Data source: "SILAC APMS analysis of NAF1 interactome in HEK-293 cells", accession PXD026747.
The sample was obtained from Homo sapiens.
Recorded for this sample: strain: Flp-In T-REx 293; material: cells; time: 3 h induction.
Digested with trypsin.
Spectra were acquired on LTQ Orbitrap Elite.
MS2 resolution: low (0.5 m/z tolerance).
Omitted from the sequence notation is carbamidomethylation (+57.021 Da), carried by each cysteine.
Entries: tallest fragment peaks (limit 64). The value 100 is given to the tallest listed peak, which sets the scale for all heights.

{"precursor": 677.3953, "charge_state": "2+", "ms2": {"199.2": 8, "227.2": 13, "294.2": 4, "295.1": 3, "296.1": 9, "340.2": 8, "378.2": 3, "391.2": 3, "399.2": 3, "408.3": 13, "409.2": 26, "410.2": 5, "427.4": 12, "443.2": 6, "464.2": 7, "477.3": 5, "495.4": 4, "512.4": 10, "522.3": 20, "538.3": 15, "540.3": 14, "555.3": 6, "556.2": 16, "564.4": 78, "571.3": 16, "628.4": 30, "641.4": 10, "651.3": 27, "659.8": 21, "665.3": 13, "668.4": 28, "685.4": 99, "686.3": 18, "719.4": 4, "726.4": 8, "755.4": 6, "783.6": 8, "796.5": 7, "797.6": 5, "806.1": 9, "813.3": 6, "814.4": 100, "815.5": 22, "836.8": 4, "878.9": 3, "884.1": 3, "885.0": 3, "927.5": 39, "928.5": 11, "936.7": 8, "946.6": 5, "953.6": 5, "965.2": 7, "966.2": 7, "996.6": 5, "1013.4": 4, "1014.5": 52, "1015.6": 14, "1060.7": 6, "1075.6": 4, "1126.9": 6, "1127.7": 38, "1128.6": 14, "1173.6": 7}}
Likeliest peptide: LILSLEGGYNLR(+6), very high
Molecular formula: C55[13C]6H102N16O18 | Monoisotopic mass: 1352.7759 Da | Precursor mass error: +0.1 ppm | Intensity explained: 77% | Cleavages seen: 10 of 11 | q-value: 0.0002 | Source protein: Protein deacetylase HDAC6 (HDAC6, Q9UBN7) | Position in protein: 378-389 | Order taken from the database: none
Assigned peaks: 294.2 = y2 | 408.3 = y3 | 571.3 = y4 | 628.4 = y5 | 685.4 = y6 | 814.4 = y7 | 927.5 = y8 | 464.2 = y8++ | 1014.5 = y9 | 1127.7 = y10 | 564.4 = y10++ | 227.2 = b2 | 340.2 = b3 | 427.4 = b4 | 540.3 = b5 | 726.4 = b7 | 783.6 = b8 | 946.6 = b9 | 1060.7 = b10 | 1173.6 = b11 | 391.2 = y3-NH3 | 796.5 = y7-H2O | 996.6 = y9-H2O | 409.2 = b4-H2O | 522.3 = b5-H2O | 651.3 = b6-H2O | 199.2 = a2 | 512.4 = a5 | 641.4 = a6 | 410.2 = b4-H2O 13C | 686.3 = y6 13C | 797.6 = y7-H2O 13C | 815.5 = y7 13C | 1015.6 = y9 13C | 1128.6 = y10 13C